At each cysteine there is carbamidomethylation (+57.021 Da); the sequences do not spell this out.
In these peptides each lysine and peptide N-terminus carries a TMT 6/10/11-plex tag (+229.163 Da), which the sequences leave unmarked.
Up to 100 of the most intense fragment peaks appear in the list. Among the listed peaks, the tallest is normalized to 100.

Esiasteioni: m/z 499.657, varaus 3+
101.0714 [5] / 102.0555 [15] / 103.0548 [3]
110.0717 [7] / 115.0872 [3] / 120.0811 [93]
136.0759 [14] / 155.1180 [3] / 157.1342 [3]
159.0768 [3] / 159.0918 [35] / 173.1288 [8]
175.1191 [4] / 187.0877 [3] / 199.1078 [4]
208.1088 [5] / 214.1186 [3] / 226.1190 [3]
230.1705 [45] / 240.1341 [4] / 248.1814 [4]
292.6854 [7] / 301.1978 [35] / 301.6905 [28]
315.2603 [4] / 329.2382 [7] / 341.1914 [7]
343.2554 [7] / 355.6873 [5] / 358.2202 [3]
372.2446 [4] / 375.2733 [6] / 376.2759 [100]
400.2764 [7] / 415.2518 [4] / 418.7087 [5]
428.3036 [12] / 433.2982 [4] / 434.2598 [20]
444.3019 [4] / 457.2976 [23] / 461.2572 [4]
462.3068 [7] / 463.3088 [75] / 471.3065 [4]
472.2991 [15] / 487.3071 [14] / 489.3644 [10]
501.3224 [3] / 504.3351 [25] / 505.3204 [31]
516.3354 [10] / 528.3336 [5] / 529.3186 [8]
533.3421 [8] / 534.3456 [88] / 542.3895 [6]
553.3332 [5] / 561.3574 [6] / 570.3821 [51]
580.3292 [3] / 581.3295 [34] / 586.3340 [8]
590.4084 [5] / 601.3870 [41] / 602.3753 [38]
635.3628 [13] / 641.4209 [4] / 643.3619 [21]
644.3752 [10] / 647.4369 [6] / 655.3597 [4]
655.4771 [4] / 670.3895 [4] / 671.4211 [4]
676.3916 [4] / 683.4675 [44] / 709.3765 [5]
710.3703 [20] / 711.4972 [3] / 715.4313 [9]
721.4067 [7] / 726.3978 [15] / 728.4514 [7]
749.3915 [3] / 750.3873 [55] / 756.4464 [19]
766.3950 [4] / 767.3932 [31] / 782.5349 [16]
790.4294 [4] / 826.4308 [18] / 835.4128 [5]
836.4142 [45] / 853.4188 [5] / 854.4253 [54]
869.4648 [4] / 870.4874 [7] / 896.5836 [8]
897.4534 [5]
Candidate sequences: {"VQLLVNPQK": "99%"}
Monoisotopic mass: 1495.9492 Da
Share of listed intensity explained: 29%
Cleavages seen: 8 of 8
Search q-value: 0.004
Taxon: Rattus norvegicus
Peak labels: 101.0714 is Q immonium, 230.1705 is intact tag, 292.6854 is y3-NH3++, 301.1978 is y3++, 329.2382 is b1+, 358.2202 is y4++, 376.2759 is y1+, 457.2976 is b2+, 487.3071 is y2-NH3+, 504.3351 is y2+, 542.3895 is a3+, 570.3821 is b3+, 601.3870 is y3+, 683.4675 is b4+, 715.4313 is y4+, 782.5349 is b5+, 896.5836 is b6+
Probably co-isolated: LEYDFPEK [z=3] - 472.2991 is b2+, 505.3204 is y2+, 602.3753 is y3+, 635.3628 is b3+, 750.3873 is b4+, 897.4534 is b5+

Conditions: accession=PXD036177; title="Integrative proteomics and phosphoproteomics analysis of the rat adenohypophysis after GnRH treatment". The sample originates from Rattus norvegicus. Sample details: material: adenohypophysis; multiplexed conditions: negative control and GnRH (gonadorelin) treated. The digesting enzyme was trypsin. Setup: Q Exactive HF, HCD.